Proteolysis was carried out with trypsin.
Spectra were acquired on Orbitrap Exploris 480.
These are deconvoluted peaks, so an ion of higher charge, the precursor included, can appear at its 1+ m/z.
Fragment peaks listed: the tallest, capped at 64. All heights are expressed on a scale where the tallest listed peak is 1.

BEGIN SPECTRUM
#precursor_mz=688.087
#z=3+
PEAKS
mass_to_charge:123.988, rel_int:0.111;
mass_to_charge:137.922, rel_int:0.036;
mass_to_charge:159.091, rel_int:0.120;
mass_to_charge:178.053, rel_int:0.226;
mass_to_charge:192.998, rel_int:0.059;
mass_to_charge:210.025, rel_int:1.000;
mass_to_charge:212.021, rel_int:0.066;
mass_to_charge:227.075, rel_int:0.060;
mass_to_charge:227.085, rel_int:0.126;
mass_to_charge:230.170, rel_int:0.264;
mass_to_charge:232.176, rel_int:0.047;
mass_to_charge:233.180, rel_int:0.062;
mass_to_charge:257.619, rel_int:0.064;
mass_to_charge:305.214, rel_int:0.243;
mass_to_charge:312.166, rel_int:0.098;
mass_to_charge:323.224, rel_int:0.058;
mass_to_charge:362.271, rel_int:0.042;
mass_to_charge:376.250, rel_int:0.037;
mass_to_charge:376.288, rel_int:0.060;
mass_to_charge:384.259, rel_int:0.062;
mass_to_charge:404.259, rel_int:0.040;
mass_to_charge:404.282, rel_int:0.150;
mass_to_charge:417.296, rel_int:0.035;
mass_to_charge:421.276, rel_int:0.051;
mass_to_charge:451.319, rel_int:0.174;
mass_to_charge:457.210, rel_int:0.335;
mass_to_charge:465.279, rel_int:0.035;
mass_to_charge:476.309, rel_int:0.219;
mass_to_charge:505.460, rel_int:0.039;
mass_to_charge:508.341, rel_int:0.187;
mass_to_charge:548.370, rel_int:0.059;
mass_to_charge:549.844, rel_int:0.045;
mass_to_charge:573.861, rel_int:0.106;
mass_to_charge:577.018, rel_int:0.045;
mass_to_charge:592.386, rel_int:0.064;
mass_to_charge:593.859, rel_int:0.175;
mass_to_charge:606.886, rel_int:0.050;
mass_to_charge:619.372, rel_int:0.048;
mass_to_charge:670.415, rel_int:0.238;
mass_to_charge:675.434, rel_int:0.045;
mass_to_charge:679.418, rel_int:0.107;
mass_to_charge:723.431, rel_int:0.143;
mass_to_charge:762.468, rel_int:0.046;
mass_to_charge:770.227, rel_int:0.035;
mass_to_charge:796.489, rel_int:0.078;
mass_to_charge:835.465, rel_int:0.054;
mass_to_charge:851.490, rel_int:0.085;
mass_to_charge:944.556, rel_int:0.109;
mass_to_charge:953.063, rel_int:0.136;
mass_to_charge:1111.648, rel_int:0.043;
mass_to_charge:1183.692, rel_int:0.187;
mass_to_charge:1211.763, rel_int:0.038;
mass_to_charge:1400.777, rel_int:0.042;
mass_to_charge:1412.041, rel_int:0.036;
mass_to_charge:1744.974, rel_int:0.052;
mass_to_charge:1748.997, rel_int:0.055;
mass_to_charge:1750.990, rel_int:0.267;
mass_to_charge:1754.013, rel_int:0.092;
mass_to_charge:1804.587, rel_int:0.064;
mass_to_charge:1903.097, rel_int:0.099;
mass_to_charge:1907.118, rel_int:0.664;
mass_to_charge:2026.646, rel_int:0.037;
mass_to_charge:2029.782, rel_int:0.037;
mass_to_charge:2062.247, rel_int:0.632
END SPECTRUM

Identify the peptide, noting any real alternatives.
(+304.21)-VK(+304.21)DFLQSQGK(+304.21) [firm, 99%]

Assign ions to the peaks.
y1 at 451.319; y2 at 508.341; y4 at 723.431; y5 at 851.490; y7 at 1111.648; b1 at 404.282; b3²⁺ at 476.309; b4²⁺ at 549.844; b5 at 1211.763; b6²⁺ at 670.415; y3-NH3 at 619.372; a1 at 376.288; p at 2062.247; cleaved tag at 305.214

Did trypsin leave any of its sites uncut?
The peptide has 1, after K2.

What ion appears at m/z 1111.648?
m/z 1111.648: y7, the last 7 residues (FLQSQGK), charge 1+.

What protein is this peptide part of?
Aminopeptidase B (Rnpep, O09175), residues 591 to 600.